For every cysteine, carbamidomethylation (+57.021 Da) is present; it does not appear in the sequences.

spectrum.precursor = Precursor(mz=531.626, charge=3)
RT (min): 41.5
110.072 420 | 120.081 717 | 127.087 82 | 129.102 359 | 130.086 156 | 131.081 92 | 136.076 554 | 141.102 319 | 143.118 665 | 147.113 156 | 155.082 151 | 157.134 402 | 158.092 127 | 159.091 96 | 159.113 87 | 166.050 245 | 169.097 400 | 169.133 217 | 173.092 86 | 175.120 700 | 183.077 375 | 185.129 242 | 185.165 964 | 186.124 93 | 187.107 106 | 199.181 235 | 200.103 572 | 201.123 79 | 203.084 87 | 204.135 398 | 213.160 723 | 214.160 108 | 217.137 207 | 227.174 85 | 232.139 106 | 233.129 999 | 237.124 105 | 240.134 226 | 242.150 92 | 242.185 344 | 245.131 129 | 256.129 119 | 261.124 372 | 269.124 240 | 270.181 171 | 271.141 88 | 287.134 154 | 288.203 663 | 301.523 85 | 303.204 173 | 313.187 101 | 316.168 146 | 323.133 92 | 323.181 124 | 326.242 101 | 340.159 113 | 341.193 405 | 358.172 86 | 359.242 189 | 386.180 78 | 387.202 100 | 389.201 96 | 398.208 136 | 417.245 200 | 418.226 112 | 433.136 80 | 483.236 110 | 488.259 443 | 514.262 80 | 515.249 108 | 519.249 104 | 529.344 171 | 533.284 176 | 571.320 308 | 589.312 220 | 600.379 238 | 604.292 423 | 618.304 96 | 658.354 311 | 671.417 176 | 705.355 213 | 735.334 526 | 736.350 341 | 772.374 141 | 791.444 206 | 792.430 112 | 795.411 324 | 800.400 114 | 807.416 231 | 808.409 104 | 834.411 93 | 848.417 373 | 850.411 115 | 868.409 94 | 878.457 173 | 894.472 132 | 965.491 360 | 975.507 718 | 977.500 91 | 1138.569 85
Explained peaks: 175.120: y1 +R; 288.203: y2 +L; 359.242: y3 +A; 571.320: y5 +PD; 658.354: y6 +S; 795.411: y7 +H; 398.208: y7++; 894.472: y8 +V; 185.129: b2 +LA; 313.187: b3 +Q; 158.092: y1-NH3; 389.201: y7-H2O++; 157.134: a2; 110.072: imm(H)
Proposed peptides:
- LAQAMLAVHSPDALR: 99%
Molecular formula: C69H117N21O20S
Monoisotopic mass: 1591.8504 Da
Intensity explained: 17%
Bonds covered: 9 of 14
Protein match: Holliday junction branch migration complex subunit RuvA (ruvA, A0ABY6I2A4)
Position in protein: 84-98
Neutral mass: 1591.856 Da
Order taken from the database: L1-A2, A4-A7, P11-D12
Looks chimeric with: VLIMGEDVGK (2+, m/z 530.79): 147.113: y1; 204.135: y2; 213.160: b2; 303.204: y3; 326.242: b3; 604.292: y6; 735.334: y7; 848.417: y8

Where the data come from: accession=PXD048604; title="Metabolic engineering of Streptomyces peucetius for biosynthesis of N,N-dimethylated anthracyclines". Species sampled: Streptomyces peucetius subsp. caesius. Peptides were produced with trypsin as the protease. How were the spectra acquired? On Q Exactive HF, using HCD.